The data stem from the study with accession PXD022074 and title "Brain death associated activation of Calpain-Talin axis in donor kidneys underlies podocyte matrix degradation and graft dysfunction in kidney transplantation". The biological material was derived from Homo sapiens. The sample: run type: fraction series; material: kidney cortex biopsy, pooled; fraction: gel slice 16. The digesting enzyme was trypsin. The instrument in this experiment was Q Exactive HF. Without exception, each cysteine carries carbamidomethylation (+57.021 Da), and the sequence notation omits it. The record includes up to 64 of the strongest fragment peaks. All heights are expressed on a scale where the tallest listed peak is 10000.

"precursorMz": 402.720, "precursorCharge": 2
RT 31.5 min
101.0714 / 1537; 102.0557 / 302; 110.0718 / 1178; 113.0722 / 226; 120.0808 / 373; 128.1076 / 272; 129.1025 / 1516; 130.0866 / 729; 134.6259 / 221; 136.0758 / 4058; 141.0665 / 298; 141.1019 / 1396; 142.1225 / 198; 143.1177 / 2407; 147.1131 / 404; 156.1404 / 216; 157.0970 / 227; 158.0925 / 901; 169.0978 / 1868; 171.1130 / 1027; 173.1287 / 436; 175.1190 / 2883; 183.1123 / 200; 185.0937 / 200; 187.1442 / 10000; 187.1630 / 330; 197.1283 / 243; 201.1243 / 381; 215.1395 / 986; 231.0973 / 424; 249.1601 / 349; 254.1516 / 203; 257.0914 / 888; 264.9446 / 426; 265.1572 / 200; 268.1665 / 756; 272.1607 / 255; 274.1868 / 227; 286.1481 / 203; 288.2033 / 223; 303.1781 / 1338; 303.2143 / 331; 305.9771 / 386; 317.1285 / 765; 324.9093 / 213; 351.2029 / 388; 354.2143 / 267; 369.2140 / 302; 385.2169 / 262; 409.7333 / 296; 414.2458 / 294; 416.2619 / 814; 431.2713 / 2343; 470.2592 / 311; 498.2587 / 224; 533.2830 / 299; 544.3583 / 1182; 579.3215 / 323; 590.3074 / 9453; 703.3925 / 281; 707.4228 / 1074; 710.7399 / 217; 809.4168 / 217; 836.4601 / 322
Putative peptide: TLGMQVR
Match confidence: good, 90%
Elemental formula: C33H61N11O10S; Calculated mass: 803.4324 Da; Share of listed intensity explained: 52%; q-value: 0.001; Protein match: Monoacylglycerol lipase ABHD6 (ABHD6, Q9BV23); Organism: Homo sapiens; Precursor neutral mass: 803.425 Da; Order not fixed by the main ion series: M4-Q5
Fragment assignments: imm Q 101.0714 | int(LG-CO) 143.1177 | y_1-NH3 158.0925 | int(LG) 171.1130 | y_1 175.1190 | a_2 187.1442 | b_2-H2O 197.1283 | b_2 215.1395 | b_3-H2O 254.1516 | b_3 272.1607 | y_2 274.1868 | int(GMQ) 317.1285 | y_3-NH3 385.2169 | y_4 533.2830 | y_5 590.3074 | y_6 703.3925